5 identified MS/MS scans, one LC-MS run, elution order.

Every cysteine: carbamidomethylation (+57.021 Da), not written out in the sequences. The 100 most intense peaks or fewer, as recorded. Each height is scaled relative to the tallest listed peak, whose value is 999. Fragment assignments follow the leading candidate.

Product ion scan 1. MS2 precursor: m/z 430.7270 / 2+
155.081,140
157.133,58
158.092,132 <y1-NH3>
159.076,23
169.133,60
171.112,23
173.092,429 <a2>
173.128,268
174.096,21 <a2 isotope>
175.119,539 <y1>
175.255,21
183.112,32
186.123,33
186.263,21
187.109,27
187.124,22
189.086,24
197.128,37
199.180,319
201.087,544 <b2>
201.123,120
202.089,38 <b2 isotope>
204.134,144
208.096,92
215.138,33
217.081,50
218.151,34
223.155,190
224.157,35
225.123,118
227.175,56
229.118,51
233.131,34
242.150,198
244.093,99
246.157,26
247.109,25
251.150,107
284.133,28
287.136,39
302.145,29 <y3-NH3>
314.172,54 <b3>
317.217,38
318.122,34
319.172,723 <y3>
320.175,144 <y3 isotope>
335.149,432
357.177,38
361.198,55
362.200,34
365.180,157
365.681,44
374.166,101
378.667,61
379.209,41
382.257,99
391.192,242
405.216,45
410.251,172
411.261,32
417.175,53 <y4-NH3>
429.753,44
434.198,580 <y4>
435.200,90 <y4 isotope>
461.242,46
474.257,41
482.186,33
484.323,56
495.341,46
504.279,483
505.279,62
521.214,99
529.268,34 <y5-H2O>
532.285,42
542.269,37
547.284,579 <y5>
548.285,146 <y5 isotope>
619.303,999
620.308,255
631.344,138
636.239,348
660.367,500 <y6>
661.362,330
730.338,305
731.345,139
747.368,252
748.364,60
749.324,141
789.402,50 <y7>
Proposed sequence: AEIIDGSR
Match probability: 99%
Precursor mass error: -0.6 ppm
Intensity explained: 36%
Stretches of unproven order: G6-S7

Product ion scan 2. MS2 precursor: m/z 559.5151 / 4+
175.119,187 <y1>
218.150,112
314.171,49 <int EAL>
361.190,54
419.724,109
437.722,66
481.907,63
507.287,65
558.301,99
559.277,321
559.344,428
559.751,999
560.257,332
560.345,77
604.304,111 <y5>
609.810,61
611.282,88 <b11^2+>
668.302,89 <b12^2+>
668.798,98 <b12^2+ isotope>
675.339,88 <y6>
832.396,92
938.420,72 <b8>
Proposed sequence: SRDEEALHPADNPQASEVNR
Match probability: 90%
Precursor mass error: +0.0 ppm
Intensity explained: 21%
Stretches of unproven order: S1-H8, P9-D11, P13-Q14, S16-N19

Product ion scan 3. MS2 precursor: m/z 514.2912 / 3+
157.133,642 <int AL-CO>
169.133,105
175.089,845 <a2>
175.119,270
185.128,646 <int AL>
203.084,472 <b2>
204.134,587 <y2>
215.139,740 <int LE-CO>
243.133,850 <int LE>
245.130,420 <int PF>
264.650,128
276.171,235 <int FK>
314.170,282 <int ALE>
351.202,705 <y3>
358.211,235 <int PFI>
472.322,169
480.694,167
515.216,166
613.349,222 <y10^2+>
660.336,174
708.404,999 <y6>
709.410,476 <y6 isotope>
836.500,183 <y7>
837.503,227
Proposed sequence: MALELFKPFIFGK
Match probability: 99%
Precursor mass error: -0.4 ppm
Intensity explained: 86%
Stretches of unproven order: M1-A2, E4-F6, P8-I10, G12-K13

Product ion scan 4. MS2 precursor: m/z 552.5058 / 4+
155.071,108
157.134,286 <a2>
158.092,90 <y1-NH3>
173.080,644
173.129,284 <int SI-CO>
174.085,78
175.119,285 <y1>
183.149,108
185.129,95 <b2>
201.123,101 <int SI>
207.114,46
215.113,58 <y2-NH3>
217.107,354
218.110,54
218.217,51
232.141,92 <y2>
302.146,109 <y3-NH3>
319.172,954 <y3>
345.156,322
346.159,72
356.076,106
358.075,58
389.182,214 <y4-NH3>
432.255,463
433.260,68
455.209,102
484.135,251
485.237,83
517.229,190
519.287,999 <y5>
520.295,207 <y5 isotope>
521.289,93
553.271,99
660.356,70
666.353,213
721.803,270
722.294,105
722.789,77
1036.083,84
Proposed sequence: AIHYECPMGIEYHSISSGR
Match probability: 90%
Precursor mass error: +0.2 ppm
Intensity explained: 48%
Stretches of unproven order: A1-I2, H3-S14, I15-S16

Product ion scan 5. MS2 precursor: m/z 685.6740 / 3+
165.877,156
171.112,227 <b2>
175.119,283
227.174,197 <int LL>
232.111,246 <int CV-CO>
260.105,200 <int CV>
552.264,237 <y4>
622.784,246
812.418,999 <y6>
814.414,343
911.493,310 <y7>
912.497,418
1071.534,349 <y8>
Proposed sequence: GLLTEDNGALCVFLEEFK
Match probability: 90%
Precursor mass error: -1.4 ppm
Intensity explained: 66%
Stretches of unproven order: G1-L2, L3-L10, F13-L14, E15-K18

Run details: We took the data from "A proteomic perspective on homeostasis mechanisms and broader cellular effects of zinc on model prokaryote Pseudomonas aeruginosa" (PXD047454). Organism: Pseudomonas aeruginosa PAO1. Proteomic study of how zinc availability affects Pseudomonas aeruginosa, comparing cultures grown in M9 minimal medium with or without 14.2 µM added Zn2+. Strain MPAO1 and a cntM knockout unable to make the zinc-complexing metabolite pseudopaline were used, with biological triplicates analysed by both DDA and DIA. Sample conditions: material: cells; medium: M9 minimal medium; time: 16 h (mid-log phase). The proteins underwent trypsin digestion. Data were collected on Q Exactive.